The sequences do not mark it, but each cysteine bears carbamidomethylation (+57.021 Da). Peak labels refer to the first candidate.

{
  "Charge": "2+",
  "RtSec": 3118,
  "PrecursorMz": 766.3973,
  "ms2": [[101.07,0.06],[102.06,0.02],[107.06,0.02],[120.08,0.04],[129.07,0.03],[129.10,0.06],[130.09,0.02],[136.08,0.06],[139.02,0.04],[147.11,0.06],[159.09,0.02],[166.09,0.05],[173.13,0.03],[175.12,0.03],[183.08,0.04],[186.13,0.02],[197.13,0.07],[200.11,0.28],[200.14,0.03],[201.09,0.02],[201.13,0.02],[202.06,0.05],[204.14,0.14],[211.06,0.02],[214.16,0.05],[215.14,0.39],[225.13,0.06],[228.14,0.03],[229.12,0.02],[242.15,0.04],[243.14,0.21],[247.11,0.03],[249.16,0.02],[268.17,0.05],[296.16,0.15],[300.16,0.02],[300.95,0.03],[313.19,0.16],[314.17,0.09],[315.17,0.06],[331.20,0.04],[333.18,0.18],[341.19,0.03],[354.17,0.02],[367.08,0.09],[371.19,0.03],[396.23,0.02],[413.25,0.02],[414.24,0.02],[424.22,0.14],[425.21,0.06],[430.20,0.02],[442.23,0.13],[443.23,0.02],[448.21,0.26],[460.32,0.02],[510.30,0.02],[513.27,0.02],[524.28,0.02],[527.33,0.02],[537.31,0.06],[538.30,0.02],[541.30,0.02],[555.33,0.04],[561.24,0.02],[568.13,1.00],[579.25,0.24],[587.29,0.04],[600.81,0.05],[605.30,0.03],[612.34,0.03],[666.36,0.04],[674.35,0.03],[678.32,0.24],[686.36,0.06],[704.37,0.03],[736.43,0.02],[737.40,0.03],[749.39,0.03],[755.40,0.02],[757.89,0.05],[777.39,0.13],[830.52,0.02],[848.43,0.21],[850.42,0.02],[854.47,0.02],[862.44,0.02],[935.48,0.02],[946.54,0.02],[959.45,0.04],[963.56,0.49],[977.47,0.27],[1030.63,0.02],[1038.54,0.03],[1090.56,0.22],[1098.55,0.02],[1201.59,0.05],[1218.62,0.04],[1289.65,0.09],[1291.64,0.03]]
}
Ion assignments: 147.11 is y1 +K, 204.14 is y2 +G, 333.18 is y3 +E, 448.21 is y4 +N(deam), 579.25 is y5 +M, 678.32 is y6 +V, 777.39 is y7 +V, 848.43 is y8 +A, 977.47 is y9 +E, 1090.56 is y10 +L, 1218.62 is y11 +Q, 1289.65 is y12 +A, 243.14 is b2 +EI, 314.17 is b3 +A, 442.23 is b4 +Q, 755.40 is b7 +LEA, 854.47 is b8 +V, 129.10 is y1-H2O, 130.09 is y1-NH3, 186.13 is y2-H2O, 315.17 is y3-H2O, 430.20 is y4-H2O, 561.24 is y5-H2O, 959.45 is y9-H2O, 1201.59 is y11-NH3, 600.81 is y11-H2O 2+, 225.13 is b2-H2O, 296.16 is b3-H2O, 424.22 is b4-H2O, 425.21 is b4-NH3, 537.31 is b5-H2O, 666.36 is b6-H2O, 737.40 is b7-H2O, 102.06 is a1, 215.14 is a2, 414.24 is a4, 757.89 is prec-NH3 2+, 183.08 is internal EA-H2O, 200.11 is internal AQ, 201.09 is internal EA, 214.16 is internal QL-CO, 242.15 is internal QL, 300.16 is internal EAV, 313.19 is internal IAQ, 371.19 is internal QLE, 413.25 is internal LEAV, 101.07 is Imm-Q
Candidate: EIAQLEAVVMN(deam)EGK, confident
Molecular formula: C65H110N16O24S
Theoretical neutral mass: 1530.7600 Da
Precursor mass error: +13.1 ppm
Bond coverage: 12 of 13
Protein match: Aldehyde-alcohol dehydrogenase (adhE, A0AAW9JXB7)
Measured neutral mass: 1530.780 Da
Order taken from the database: E1-I2

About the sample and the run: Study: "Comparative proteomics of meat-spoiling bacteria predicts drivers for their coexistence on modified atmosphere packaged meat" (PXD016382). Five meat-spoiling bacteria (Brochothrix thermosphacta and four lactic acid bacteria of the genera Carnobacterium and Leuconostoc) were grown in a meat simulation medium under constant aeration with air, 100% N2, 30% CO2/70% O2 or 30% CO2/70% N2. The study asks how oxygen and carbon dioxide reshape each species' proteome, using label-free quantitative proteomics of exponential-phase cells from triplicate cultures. Recorded for this sample: material: bacterial cells; medium: meat simulation medium; time: exponential growth phase. Proteins were digested with trypsin. MS instrument: Q Exactive HF-X | fragmentation: HCD.